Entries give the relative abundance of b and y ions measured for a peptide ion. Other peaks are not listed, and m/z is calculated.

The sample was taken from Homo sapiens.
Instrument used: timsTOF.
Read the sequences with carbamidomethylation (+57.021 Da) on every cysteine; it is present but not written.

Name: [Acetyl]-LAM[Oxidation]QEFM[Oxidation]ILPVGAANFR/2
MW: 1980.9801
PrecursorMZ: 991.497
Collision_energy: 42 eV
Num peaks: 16
436.230 463 y3
502.233 522 b4
507.267 688 y4
631.276 582 b5
635.326 496 y6
778.344 370 b6
831.447 999 y8
925.379 245 b7
944.531 318 y9
1038.464 496 b8
1057.615 245 y10
1151.547 668 b9
1204.651 179 y11
1248.600 258 b10
1347.669 370 b11
1608.820 324 y14

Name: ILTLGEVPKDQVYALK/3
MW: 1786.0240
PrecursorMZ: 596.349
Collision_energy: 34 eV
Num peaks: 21
260.197 550 y2
328.223 348 b3
331.234 657 y3
482.777 589 y8++
494.297 455 y4
498.329 399 b5
531.303 926 y9++
580.837 561 y10++
593.366 662 y5
645.359 376 y11++
673.869 842 y12++
721.424 264 y6
730.411 746 y13++
780.935 999 y14++
836.451 657 y7
837.477 236 y15++
964.546 258 y8
1061.599 735 y9
1160.667 320 y10
1289.710 140 y11
1346.731 303 y12

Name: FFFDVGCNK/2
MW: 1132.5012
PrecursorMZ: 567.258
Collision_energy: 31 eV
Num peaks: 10
295.144 484 b2
421.186 167 y3
442.213 334 b3
478.208 477 y4
557.239 226 b4
577.276 306 y5
692.303 473 y6
713.329 115 b6
839.372 999 y7
986.440 233 y8

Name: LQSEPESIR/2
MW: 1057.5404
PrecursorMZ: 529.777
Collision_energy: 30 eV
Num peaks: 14
242.150 83 b2
288.203 65 y2
329.182 174 b3
375.235 129 y3
458.225 82 b4
504.278 64 y4
555.277 81 b5
601.330 472 y5
684.320 77 b6
730.373 116 y6
771.352 50 b7
817.405 999 y7
884.436 61 b8
945.464 93 y8

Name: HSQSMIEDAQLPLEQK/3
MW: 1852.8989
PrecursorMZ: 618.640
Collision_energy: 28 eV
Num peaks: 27
275.171 119 y2
286.118 185 b5++
342.660 101 b6++
364.221 282 y6++
404.214 284 y3
407.182 229 b7++
428.250 194 y7++
440.189 130 b4
463.769 77 y8++
464.695 218 b8++
500.214 296 b9++
517.298 199 y4
564.243 176 b10++
571.229 430 b5
614.351 999 y5
620.785 163 b11++
684.313 386 b6
727.435 130 y6
813.356 124 b7
855.493 243 y7
926.531 252 y8
928.383 252 b8
999.420 110 b9
1041.557 201 y9
1127.479 152 b10
1170.600 71 y10
1240.563 110 b11

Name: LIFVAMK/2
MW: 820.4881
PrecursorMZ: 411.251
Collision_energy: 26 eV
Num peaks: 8
227.175 295 b2
278.153 320 y2
349.190 192 y3
374.244 338 b3
448.259 174 y4
595.327 999 y5
675.390 359 b6
708.411 252 y6

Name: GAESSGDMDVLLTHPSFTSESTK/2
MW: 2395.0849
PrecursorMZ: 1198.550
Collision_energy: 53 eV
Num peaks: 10
652.315 403 y6
850.288 449 b9
886.415 999 y8
949.357 266 b10
983.468 422 y9
1062.441 641 b11
1221.575 458 y11
1334.659 385 y12
1413.631 412 b14
1447.743 907 y13

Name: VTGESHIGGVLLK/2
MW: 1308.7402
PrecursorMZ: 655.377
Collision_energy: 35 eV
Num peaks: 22
201.123 181 b2
258.145 128 b3
260.197 124 y2
373.281 460 y3
387.187 236 b4
472.349 139 y4
474.219 131 b5
529.371 58 y5
586.392 999 y6
611.278 536 b6
699.476 612 y7
724.362 340 b7
781.384 178 b8
836.535 332 y8
838.405 158 b9
923.567 204 y9
937.474 138 b10
1050.558 599 b11
1052.610 51 y10
1109.631 395 y11
1163.642 100 b12
1210.679 90 y12

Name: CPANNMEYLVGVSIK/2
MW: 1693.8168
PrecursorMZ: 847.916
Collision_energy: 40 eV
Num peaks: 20
258.091 370 b2
329.128 578 b3
347.229 331 y3
443.171 500 b4
446.297 597 y4
503.319 234 y5
557.214 999 b5
602.387 460 y6
688.254 272 b6
715.471 487 y7
817.297 584 b7
878.535 305 y8
980.360 389 b8
1007.577 578 y9
1093.444 240 b9
1138.618 460 y10
1192.513 454 b10
1249.534 460 b11
1252.661 798 y11
1437.741 519 y13

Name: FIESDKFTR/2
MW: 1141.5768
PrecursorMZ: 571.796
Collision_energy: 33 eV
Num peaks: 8
261.160 171 b2
390.202 268 b3
423.235 191 y3
551.330 193 y4
666.357 115 y5
753.389 321 y6
882.432 999 y7
995.516 72 y8

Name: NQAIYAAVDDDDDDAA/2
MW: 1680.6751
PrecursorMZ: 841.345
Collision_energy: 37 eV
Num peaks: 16
243.109 999 b2
314.146 400 b3
427.230 321 b4
590.293 414 b5
661.330 671 b6
732.367 535 b7
736.227 471 y7
831.436 585 b8
851.254 878 y8
946.463 321 b9
950.322 385 y9
1021.359 542 y10
1092.396 342 y11
1176.517 264 b11
1255.460 271 y12
1521.598 235 b14

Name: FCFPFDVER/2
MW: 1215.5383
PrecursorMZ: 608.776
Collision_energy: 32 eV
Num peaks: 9
304.162 124 y2
308.106 224 b2
403.230 200 y3
455.175 170 b3
518.257 111 y4
665.325 200 y5
762.378 999 y6
909.446 462 y7
1069.477 120 y8

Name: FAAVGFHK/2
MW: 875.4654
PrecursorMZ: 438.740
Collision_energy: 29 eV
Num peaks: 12
219.113 185 b2
284.172 282 y2
290.150 122 b3
389.218 133 b4
431.240 177 y3
446.240 152 b5
488.262 447 y4
587.330 301 y5
593.308 134 b6
658.367 999 y6
729.404 363 y7
730.367 52 b7

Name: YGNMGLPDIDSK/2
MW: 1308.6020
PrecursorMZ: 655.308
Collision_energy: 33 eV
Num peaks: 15
221.092 142 b2
335.135 382 b3
349.172 259 y3
462.256 218 y4
466.175 304 b4
523.197 169 b5
577.283 209 y5
636.281 209 b6
674.336 999 y6
787.420 102 y7
844.441 223 y8
961.445 76 b9
975.482 221 y9
1089.525 230 y10
1146.546 93 y11